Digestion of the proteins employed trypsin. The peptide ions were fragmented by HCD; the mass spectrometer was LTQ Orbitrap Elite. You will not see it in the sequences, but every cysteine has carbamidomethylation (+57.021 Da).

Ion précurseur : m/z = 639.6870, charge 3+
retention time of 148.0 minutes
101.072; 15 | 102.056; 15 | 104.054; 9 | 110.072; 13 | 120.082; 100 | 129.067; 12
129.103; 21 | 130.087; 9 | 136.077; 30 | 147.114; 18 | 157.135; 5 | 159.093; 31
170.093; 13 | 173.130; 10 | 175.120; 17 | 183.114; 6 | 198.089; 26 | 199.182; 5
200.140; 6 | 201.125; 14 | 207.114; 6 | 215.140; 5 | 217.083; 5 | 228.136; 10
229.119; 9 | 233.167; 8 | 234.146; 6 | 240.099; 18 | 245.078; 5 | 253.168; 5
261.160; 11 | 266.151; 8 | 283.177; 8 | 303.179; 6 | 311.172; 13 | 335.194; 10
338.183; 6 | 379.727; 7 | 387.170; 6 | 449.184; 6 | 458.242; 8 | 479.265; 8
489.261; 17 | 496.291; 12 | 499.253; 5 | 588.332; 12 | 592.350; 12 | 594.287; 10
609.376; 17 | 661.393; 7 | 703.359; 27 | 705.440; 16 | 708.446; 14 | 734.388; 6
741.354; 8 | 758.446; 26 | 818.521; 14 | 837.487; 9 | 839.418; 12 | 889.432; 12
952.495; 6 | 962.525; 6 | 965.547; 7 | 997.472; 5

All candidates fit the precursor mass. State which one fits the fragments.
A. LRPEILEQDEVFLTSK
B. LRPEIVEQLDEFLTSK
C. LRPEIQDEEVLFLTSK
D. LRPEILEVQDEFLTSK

It is B, LRPEIVEQLDEFLTSK. b and y ions that find a matching peak: 5 for A, 10 for B, 5 for C and 6 for D.

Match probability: 0.99
Ion assignments:
120.082,imm F
129.103,y1-H2O
147.114,y1
609.376,b5
175.120,b3-H2O^2
101.072,imm Q
102.056,imm E
708.446,b6
496.291,b4
839.418,y7
588.332,b10-H2O^2
592.350,b5-NH3
335.194,y3
837.487,b7
130.087,y1-NH3
479.265,b4-NH3
965.547,b8
234.146,y2
952.495,y8
253.168,b2-NH3